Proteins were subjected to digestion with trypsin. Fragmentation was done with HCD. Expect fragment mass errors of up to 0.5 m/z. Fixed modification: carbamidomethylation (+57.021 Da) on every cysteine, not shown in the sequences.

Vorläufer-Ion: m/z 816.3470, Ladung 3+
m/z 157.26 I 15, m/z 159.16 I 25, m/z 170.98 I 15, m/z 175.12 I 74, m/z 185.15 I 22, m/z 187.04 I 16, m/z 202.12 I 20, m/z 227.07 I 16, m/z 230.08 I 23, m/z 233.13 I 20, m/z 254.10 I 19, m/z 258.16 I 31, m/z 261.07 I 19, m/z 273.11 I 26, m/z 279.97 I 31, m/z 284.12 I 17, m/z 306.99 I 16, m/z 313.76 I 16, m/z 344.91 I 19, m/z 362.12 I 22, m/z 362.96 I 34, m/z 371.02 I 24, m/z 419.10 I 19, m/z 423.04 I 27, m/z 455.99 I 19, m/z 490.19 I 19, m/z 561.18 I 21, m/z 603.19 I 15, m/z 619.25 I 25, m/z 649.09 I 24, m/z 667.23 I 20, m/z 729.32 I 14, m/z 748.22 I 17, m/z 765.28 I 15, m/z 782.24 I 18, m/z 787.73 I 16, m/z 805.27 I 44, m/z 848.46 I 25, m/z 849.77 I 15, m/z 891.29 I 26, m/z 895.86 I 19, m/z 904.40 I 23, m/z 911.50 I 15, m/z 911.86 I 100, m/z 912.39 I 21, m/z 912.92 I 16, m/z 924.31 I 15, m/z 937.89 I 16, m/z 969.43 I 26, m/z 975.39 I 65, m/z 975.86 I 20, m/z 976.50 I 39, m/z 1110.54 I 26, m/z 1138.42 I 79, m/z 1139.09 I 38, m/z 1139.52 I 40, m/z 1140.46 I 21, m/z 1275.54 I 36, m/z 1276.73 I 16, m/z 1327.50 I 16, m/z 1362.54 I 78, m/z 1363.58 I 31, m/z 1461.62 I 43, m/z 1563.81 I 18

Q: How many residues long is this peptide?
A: Residues: 20.

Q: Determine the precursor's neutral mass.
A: In daltons, 2446.019, from (m/z − 1.00728) × 3.

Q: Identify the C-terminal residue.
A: Arginine (R)

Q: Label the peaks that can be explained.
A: 175.12 y1 +R, 490.19 y3 +WE, 619.25 y4 +E, 748.22 y5 +E, 805.27 y6 +G, 904.40 y7 +V, 975.39 y8 +A, 1138.42 y9 +Y, 1275.54 y10 +H, 1362.54 y11 +S, 1461.62 y12 +V, 782.24 y13++ +T, 911.86 y15++ +PY, 969.43 y16++ +D, 362.96 b3 +DSC, 159.16 Imm-W, 1276.73 y10 13C, 1363.58 y11 13C

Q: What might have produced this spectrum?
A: DSCFDPYTVSHYAVGEEWER
Estimated confidence: near certain

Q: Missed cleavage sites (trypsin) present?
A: No missed sites.

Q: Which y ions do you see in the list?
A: y1, y3, y4, y5, y6, y7, y8, y9, y10, y11, y12, y13, y15 and y16.

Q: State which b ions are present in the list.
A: b3.

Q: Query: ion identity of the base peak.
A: At m/z 911.86 the ion is y15++, which denotes the last 15 residues (PYTVSHYAVGEEWER), charge 2+.